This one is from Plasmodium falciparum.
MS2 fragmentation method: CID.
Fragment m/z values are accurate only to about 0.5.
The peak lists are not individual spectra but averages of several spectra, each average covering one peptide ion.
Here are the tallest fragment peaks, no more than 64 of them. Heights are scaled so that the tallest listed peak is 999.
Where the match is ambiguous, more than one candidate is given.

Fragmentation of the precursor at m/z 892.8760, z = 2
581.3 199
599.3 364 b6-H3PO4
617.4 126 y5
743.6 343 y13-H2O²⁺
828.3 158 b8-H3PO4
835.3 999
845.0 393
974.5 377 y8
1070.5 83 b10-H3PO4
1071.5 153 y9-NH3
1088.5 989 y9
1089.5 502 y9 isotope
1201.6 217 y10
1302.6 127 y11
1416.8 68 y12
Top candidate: S[Phospho]NSNTINDQNENINK (confidence 55%); SNS[Phospho]NTINDQNENINK (confidence 40%)
Localization is not certain.
Protein: Dual 3',5'-cyclic-AMP and -GMP phosphodiesterase beta (PDEbeta, Q8I6Z7)